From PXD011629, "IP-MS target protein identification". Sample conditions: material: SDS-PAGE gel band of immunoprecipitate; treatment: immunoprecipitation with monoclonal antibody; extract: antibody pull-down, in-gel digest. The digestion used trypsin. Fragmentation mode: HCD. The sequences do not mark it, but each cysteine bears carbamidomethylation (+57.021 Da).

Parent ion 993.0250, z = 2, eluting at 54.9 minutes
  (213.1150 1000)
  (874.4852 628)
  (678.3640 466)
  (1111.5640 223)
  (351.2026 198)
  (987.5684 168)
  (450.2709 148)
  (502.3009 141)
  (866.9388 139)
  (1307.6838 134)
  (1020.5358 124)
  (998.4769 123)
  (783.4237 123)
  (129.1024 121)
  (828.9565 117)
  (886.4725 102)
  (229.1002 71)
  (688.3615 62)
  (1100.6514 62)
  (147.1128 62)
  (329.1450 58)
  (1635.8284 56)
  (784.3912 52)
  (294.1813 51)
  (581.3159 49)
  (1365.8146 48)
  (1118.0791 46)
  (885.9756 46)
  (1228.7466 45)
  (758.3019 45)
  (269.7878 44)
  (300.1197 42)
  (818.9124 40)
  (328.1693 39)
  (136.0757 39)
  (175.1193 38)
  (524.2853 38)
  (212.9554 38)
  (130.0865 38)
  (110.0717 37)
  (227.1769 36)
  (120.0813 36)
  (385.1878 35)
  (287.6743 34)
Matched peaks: y1 +K (147.1128); y2 +F (294.1813); y3 +G (351.2026); y4 +V (450.2709); y5 +M (581.3159); y6 +P (678.3640); y8 +PV (874.4852); y9 +I (987.5684); y10 +L (1100.6514); y11 +K (1228.7466); y15^2 (828.9565); y16^2 +N (885.9756); b3 +VDN (329.1450); b9 (998.4769); b10 +I (1111.5640); b12 +PV (1307.6838); y1-H2O (129.1024); y1-NH3 (130.0865); internal LI (227.1769); internal PM (229.1002); internal PDS (300.1197); internal VPM (328.1693); internal PMVG (385.1878); immonium F (120.0813)
Possible sequences:
- VDNPDSEKLIPVPMVGFK, high
Formula: C90H145N21O27S
Precursor error: +0.8 ppm
Bond coverage: 12 of 17
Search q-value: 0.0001
Protein match: Nucleoporin p54 (NUP54, Q7Z3B4)
Protein positions: 314-331
Measured neutral mass: 1984.035 Da